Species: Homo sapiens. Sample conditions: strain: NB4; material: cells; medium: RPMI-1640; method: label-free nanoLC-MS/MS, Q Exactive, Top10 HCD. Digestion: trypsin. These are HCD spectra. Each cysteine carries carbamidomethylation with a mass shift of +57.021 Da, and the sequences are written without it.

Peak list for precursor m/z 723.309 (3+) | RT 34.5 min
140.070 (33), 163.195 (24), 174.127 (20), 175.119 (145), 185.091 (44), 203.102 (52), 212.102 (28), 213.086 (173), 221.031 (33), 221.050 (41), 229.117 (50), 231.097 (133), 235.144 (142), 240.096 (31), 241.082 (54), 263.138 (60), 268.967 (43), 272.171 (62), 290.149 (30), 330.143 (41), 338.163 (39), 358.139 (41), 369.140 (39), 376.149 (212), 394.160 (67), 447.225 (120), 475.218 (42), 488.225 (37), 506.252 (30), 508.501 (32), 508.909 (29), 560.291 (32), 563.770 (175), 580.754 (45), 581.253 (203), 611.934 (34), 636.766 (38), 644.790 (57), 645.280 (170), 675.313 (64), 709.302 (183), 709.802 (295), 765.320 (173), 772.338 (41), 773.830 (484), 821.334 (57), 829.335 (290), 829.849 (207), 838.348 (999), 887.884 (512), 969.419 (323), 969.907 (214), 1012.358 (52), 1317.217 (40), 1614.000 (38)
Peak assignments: [(175.12, "y1 +R"), (290.15, "y2 +D"), (560.29, "y4 +RN"), (675.31, "y5 +D"), (338.16, "y5²⁺"), (581.25, "y10²⁺"), (645.28, "y11²⁺ +Q"), (709.80, "y12²⁺ +E"), (773.83, "y13²⁺ +Q"), (838.35, "y14²⁺ +E"), (887.88, "y15²⁺ +V"), (969.42, "y16²⁺ +Y"), (231.10, "b2 +ET"), (394.16, "b3 +Y"), (772.34, "y6-H2O"), (636.77, "y11-NH3²⁺"), (765.32, "y13-NH3²⁺"), (829.34, "y14-H2O²⁺"), (829.85, "y14-NH3²⁺"), (213.09, "b2-H2O"), (376.15, "b3-H2O"), (475.22, "b4-H2O"), (203.10, "a2"), (229.12, "VE internal"), (235.14, "YV-CO internal"), (263.14, "YV internal")]
Peptide matches:
1. ETYVEQEQGENAN(+0.98)DRNDR, 35%
2. ETYVEQEQ(+0.98)GENANDRNDR, 25%
3. ETYVEQEQGEN(+0.98)ANDRNDR, 20%
4. ETYVEQ(+0.98)EQGENANDRNDR, 20%
Source protein: Exosome complex exonuclease RRP44 (DIS3, Q9Y2L1); Observed mass: 2166.905 Da